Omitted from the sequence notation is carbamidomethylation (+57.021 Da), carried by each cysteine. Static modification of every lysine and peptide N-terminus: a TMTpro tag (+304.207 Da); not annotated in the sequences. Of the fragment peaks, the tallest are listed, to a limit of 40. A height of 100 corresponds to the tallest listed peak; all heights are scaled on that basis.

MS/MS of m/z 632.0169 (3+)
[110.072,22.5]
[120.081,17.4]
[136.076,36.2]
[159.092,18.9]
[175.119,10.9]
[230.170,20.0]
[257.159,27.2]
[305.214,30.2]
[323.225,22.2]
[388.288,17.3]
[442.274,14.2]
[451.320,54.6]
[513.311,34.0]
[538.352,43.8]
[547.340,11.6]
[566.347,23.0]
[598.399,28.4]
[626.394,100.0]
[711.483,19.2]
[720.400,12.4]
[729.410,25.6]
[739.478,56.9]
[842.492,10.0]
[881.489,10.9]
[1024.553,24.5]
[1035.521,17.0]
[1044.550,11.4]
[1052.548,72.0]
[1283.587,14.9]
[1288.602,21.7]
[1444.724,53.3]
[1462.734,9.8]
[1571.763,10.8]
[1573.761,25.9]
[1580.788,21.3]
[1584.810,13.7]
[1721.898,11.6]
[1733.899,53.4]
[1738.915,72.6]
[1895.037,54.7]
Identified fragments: b(5) = 1052.548 | y(1) = 451.320 | imm. Y = 136.076 | intact tag = 305.214 | y(3) = 729.410 | a(5) = 1024.553 | y(2) = 566.347 | imm. W = 159.092 | imm. F = 120.081 | b(5)-17 = 1035.521 | b(3)-17 = 720.400 | y(4) = 842.492
Possible sequences: {"REFWEIYDK": "firm"}
PTMs: only the fixed ones
Molecular formula: C77[13C]14H134N16[15N]4O23
Calculated mass: 1893.0282 Da
Mass error: +0.4 ppm
Explained intensity: 30%
From protein: Annexin (ANXA6, A0A9F2NVL4)
Position in protein: 434-442
Protein's organism: Python bivittatus
Order not fixed by the main ion series: R1-E5

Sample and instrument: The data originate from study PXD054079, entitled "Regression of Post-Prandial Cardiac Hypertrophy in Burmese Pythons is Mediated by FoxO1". In terms of species, the sample is from Python bivittatus. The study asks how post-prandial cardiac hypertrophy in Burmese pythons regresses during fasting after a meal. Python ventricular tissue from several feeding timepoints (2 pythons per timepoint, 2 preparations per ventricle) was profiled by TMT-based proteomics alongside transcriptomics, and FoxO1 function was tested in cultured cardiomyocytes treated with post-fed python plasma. Sample details: material: heart ventricle tissue; mixed: pooled feeding timepoints (TMT multiplex). The enzyme used for digestion was trypsin. MS used: Q Exactive HF-X. Where isotope peaks gave a fragment's charge, it was converted to its singly charged m/z.